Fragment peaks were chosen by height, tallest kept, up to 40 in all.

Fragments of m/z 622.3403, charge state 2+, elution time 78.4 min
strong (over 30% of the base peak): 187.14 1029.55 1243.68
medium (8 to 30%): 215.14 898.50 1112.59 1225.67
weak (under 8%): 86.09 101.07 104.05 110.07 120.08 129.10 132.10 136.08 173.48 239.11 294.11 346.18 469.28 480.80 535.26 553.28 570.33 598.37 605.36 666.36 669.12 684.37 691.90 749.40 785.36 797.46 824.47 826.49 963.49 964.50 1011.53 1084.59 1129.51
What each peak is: 132.10 = y1, 469.28 = y4, 570.33 = y5, 684.37 = y6, 797.46 = y7, 898.50 = y8, 1029.55 = y9, 215.14 = b2, 346.18 = b3, 1112.59 = b10, 666.36 = y6-H2O, 1011.53 = y9-H2O, 187.14 = a2, 1084.59 = a10, 1243.68 = precursor, 239.11 = int(TH), 86.09 = imm(L/I), 104.05 = imm(M), 110.07 = imm(H)
Assignment: TLMTLNTHSLL
Match probability: 99%
Monoisotopic mass: 1242.6642 Da; Backbone bonds with an ion: 7 of 10; Protein: NADH-ubiquinone oxidoreductase chain 4L (MT-ND4L, P03901); Species: Homo sapiens; Precursor neutral mass: 1242.666 Da

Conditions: In terms of species, the sample is from Homo sapiens. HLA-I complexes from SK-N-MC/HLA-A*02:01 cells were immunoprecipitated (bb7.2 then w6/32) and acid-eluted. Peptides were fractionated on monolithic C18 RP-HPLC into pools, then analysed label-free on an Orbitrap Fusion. Sample details: run type: fraction series; strain: SK-N-MC expressing HLA-A*02:01; material: cells; health: Ewing sarcoma; treatment: untreated; extract: HLA class I peptides (bb7.2 immunoprecipitation); fraction: 10. The peptides were analyzed without enzymatic digestion. Source instrument: Orbitrap Fusion.